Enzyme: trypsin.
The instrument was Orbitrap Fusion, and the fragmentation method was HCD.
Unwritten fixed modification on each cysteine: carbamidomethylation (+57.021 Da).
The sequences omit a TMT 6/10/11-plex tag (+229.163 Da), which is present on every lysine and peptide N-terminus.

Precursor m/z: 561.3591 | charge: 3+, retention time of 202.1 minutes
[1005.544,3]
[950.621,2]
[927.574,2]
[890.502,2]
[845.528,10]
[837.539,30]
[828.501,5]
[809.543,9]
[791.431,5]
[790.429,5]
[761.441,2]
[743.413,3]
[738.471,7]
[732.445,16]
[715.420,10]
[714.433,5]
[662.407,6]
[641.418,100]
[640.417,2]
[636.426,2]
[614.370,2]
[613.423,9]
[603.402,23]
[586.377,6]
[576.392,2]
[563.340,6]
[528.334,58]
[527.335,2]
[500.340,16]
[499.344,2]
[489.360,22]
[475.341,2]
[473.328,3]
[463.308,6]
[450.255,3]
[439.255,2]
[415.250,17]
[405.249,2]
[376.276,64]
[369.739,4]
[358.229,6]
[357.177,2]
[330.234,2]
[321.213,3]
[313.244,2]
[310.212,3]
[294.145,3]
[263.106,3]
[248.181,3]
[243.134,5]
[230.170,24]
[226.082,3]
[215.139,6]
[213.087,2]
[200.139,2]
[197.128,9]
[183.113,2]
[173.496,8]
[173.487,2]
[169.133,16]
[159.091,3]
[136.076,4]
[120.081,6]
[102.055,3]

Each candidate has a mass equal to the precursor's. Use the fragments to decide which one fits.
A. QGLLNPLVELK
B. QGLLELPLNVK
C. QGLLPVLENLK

The answer is C, QGLLPVLENLK.

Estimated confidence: 0.99
Peak assignments: 376.28 -> y1, 489.36 -> y2, 603.40 -> y3, 732.45 -> y4, 845.53 -> y5, 358.23 -> b1, 415.25 -> b2, 528.33 -> b3, 641.42 -> b4, 738.47 -> b5, 837.54 -> b6, 950.62 -> b7, 586.38 -> y3-NH3, 714.43 -> y4-H2O, 715.42 -> y4-NH3, 828.50 -> y5-NH3, 927.57 -> y6-NH3, 330.23 -> a1, 500.34 -> a3, 613.42 -> a4, 809.54 -> a6, 169.13 -> internal-PV-CO, 197.13 -> internal-PV, 215.14 -> internal-LE-CO, 243.13 -> internal-LE, 310.21 -> internal-LPV, 357.18 -> internal-LEN, 439.26 -> internal-PVLE, 102.06 -> E immonium, 230.17 -> tag ion